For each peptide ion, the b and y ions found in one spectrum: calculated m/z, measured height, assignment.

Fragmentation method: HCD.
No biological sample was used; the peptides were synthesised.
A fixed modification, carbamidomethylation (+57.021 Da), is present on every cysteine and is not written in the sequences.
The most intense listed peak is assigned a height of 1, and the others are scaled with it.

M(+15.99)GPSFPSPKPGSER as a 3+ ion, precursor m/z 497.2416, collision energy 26
175.119 [0.04] <y1>
205.064 [0.24] <b2>
273.138 [0.06] <y5++>
302.117 [0.02] <b3>
337.185 [0.01] <y6++>
385.711 [0.08] <y7++>
389.149 [0.01] <b4>
429.227 [0.39] <y8++>
473.229 [0.01] <b9++>
477.754 [0.48] <y9++>
536.217 [0.06] <b5>
545.268 [0.40] <y5>
551.288 [0.23] <y10++>
594.804 [0.21] <y11++>
643.330 [1.00] <y12++>
658.303 [0.01] <b13++>
671.841 [0.57] <y13++>
673.363 [0.02] <y6>
720.302 [0.03] <b7>
770.416 [0.08] <y7>
857.448 [0.01] <y8>
954.500 [0.08] <y9>

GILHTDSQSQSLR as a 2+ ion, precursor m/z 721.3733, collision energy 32
171.113 [0.11] <b2>
175.119 [0.28] <y1>
421.256 [0.23] <b4>
522.303 [0.09] <b5>
534.259 [0.07] <b10++>
579.779 [0.84] <y10++>
590.326 [0.15] <y5>
636.321 [0.34] <y11++>
805.416 [0.37] <y7>
920.443 [0.47] <y8>
1021.491 [1.00] <y9>
1158.550 [0.37] <y10>

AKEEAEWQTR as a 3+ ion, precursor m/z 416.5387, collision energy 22
175.119 [0.22] <y1>
200.139 [0.08] <b2>
202.616 [0.04] <y3++>
265.134 [0.07] <b5++>
276.167 [0.48] <y2>
295.656 [0.37] <y4++>
329.182 [0.03] <b3>
329.656 [0.14] <b6++>
404.225 [1.00] <y3>
422.695 [0.08] <b7++>
458.225 [0.14] <b4>
524.738 [0.05] <y8++>
529.262 [0.33] <b5>
590.305 [0.82] <y4>
658.304 [0.55] <b6>
719.347 [0.07] <y5>
844.384 [0.06] <b7>

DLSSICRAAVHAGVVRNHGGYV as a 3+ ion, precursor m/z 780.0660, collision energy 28
118.086 [0.19] <y1>
229.118 [0.47] <b2>
281.150 [0.13] <y2>
564.799 [0.20] <y11++>
605.803 [1.00] <b11++>
633.329 [0.55] <y12++>
641.322 [0.54] <b12++>
669.833 [0.36] <b13++>
682.863 [0.15] <y13++>
719.367 [0.33] <b14++>
768.901 [0.18] <b15++>
901.464 [0.37] <y8>
903.973 [0.22] <b17++>
911.966 [0.18] <y17++>
972.503 [0.36] <b18++>
974.472 [0.19] <b9>
1012.024 [0.23] <y19++>
1029.524 [0.19] <b20++>
1055.540 [0.96] <y20++>
1057.554 [0.81] <y10>
1073.541 [0.88] <b10>
1128.591 [0.70] <y11>

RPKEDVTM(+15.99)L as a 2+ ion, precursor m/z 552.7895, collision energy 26
132.102 [0.03] <y1>
254.161 [0.15] <b2>
279.137 [0.53] <y2>
363.201 [0.01] <b6++>
380.185 [0.30] <y3>
382.256 [0.04] <b3>
413.725 [0.10] <b7++>
479.253 [0.06] <y4>
487.242 [1.00] <b8++>
511.299 [0.07] <b4>
594.280 [0.01] <y5>
626.326 [0.22] <b5>
723.323 [0.01] <y6>
725.394 [0.45] <b6>
826.442 [0.47] <b7>
851.418 [0.08] <y7>
973.477 [0.06] <b8>

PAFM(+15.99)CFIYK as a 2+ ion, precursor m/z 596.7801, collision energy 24
147.113 [0.50] <y1>
169.097 [1.00] <b2>
310.176 [0.95] <y2>
316.166 [0.25] <b3>
423.260 [0.13] <y3>
439.201 [0.02] <y6++>
463.201 [0.19] <b4>
512.735 [0.51] <y7++>
548.254 [0.17] <y8++>
570.329 [0.08] <y4>
623.232 [0.09] <b5>
730.359 [0.26] <y5>
770.300 [0.29] <b6>
877.395 [0.33] <y6>
883.384 [0.59] <b7>
1024.463 [0.94] <y7>
1046.447 [0.22] <b8>
1095.500 [0.52] <y8>

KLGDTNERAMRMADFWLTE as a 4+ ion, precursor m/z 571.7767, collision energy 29
148.060 [1.00] <y1>
242.186 [0.05] <b2>
249.108 [0.76] <y2>
362.192 [0.01] <y3>
414.235 [0.04] <b4>
530.589 [0.12] <b14+++>
558.777 [0.04] <b10++>
579.612 [0.19] <b15+++>
641.638 [0.81] <b16+++>
679.333 [0.53] <b17+++>
713.015 [0.16] <b18+++>
795.380 [0.13] <b14++>
868.914 [0.29] <b15++>
961.954 [0.54] <b16++>
1018.496 [0.09] <b17++>

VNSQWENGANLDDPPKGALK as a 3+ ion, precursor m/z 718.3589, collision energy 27
147.113 [0.10] <y1>
214.119 [0.32] <b2>
260.197 [0.03] <y2>
301.151 [0.10] <b3>
355.732 [0.33] <y7++>
388.255 [0.06] <y4>
429.209 [0.07] <b4>
613.403 [0.06] <y6>
615.289 [0.05] <b5>
648.351 [0.08] <y13++>
705.373 [0.23] <y14++>
710.456 [1.00] <y7>
744.331 [0.04] <b6>
769.894 [0.26] <y15++>
825.483 [0.09] <y8>
862.934 [0.47] <y16++>
926.963 [0.05] <y17++>
940.510 [0.16] <y9>
970.479 [0.24] <y18++>
1053.594 [0.05] <y10>
1100.476 [0.04] <b10>
1167.637 [0.07] <y11>
1295.695 [0.04] <y13>

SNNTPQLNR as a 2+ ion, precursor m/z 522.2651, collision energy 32
175.119 [0.58] <y1>
202.082 [0.20] <b2>
289.162 [0.09] <y2>
314.182 [0.15] <y5++>
402.246 [0.07] <y3>
417.173 [0.05] <b4>
530.305 [0.06] <y4>
627.357 [1.00] <y5>
842.448 [0.23] <y7>

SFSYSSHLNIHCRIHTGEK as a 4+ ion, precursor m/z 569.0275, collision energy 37
147.113 [1.00] <y1>
235.108 [0.54] <b2>
276.155 [0.22] <y2>
333.177 [0.31] <y3>
434.225 [0.72] <y4>
500.753 [0.32] <y8++>
571.283 [0.30] <y5>
596.969 [0.31] <y15+++>
651.323 [0.31] <y16+++>
680.334 [0.43] <y17+++>
682.846 [0.58] <y11++>
684.367 [0.26] <y6>
739.388 [0.80] <y12++>
807.918 [0.30] <y13++>
851.434 [0.41] <y14++>
894.950 [0.90] <y15++>
1000.499 [0.34] <y8>
1137.558 [0.35] <y9>
1364.685 [0.19] <y11>

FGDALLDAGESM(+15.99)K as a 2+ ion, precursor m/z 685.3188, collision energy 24
147.113 [0.35] <y1>
205.097 [0.53] <b2>
320.124 [0.86] <b3>
381.180 [0.18] <y3>
391.161 [0.55] <b4>
504.245 [0.57] <b5>
567.244 [0.22] <y5>
617.329 [0.22] <b6>
638.281 [0.30] <y6>
753.308 [0.80] <y7>
866.392 [1.00] <y8>
979.477 [0.41] <y9>
1223.525 [0.46] <b12>

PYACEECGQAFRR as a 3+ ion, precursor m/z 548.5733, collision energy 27
175.119 [0.03] <y1>
261.123 [0.12] <b2>
332.160 [0.05] <b3>
447.722 [0.04] <y7++>
492.191 [0.01] <b4>
512.243 [0.05] <y8++>
576.764 [0.06] <y9++>
656.780 [0.20] <y10++>
692.298 [1.00] <y11++>
735.300 [0.01] <b12++>
750.276 [0.01] <b6>
773.830 [0.67] <y12++>